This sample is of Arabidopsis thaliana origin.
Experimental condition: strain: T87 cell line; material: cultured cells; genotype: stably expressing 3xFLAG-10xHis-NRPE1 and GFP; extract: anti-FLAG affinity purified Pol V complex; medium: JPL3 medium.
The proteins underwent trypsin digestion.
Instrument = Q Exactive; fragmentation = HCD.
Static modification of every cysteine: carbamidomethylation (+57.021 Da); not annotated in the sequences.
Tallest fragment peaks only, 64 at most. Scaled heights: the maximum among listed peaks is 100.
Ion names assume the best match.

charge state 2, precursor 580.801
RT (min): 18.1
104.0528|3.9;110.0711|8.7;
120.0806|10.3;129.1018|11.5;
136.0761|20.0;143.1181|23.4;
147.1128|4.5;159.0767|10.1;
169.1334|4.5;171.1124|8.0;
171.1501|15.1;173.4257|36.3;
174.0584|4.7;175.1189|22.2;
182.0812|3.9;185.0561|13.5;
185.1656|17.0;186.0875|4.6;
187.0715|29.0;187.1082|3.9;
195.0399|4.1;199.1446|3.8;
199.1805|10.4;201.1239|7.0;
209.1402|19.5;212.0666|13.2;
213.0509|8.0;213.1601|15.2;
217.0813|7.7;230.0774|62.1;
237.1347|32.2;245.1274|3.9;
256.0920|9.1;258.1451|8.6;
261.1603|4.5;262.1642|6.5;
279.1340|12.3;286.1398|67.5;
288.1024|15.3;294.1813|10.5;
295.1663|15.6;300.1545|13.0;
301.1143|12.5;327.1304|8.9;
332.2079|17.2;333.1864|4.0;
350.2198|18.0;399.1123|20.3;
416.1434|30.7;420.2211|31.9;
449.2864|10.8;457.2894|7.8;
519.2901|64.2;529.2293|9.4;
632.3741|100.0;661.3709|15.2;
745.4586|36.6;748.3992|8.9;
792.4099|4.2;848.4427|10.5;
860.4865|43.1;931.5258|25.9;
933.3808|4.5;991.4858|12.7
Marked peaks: 175.1189 [y_1 +R], 333.1864 [y_3 +AS], 420.2211 [y_4 +S], 519.2901 [y_5 +V], 632.3741 [y_6 +I], 745.4586 [y_7 +I], 860.4865 [y_8 +D], 931.5258 [y_9 +A], 230.0774 [b_2 +DN], 301.1143 [b_3 +A], 416.1434 [b_4 +D], 529.2293 [b_5 +I], 245.1274 [y_2-NH3], 212.0666 [b_2-H2O], 213.0509 [b_2-NH3], 399.1123 [b_4-NH3], 159.0767 [internal-SA], 185.1656 [internal-IV-CO], 186.0875 [internal-NA], 187.0715 [internal-AD], 187.1082 [internal-VS], 213.1601 [internal-IV], 258.1451 [internal-VSA], 300.1545 [internal-ADI]
Proposed peptide: DNADIIVSASR
Confidence: 99%
Modified residues: none
Chemical formula: C47H81N15O19
Bonds covered: 8 of 10
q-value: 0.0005
Observed mass: 1159.587 Da
Peptide ends: one end was not made by the enzyme
Stretches of unproven order: D1-N2, A9-S10